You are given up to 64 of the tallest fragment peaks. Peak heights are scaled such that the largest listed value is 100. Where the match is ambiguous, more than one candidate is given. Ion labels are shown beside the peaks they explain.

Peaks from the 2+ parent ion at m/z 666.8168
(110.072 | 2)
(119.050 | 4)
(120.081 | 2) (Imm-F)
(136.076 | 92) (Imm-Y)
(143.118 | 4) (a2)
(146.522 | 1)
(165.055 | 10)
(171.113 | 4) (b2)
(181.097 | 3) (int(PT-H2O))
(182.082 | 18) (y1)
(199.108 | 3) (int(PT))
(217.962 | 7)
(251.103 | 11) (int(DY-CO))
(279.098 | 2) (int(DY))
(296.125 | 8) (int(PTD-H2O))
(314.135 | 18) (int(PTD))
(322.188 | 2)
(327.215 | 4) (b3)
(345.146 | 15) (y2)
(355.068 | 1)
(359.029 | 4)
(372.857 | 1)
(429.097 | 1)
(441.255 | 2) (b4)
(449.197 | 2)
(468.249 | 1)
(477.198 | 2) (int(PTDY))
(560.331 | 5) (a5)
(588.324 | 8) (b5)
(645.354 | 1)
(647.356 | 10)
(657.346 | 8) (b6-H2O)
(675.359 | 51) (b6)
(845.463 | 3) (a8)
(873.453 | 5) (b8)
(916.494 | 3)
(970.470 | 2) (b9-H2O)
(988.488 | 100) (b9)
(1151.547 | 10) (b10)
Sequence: AVRNFSPTDYY (confident, 99%)
Modifications: none | Molecular formula: C61H85N15O19 | Mass error: +3.3 ppm | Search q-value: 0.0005 | Species: Homo sapiens | Precursor neutral mass: 1331.619 Da | Residues the ladder does not order: A1-V2, P7-T8

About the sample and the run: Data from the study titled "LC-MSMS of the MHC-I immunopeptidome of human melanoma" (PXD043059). Sample origin: Homo sapiens. Recorded for this sample: extract: MHC class I immunoprecipitated peptides. Enzyme field: none; sample not digested. MS/MS acquired on orbitrap.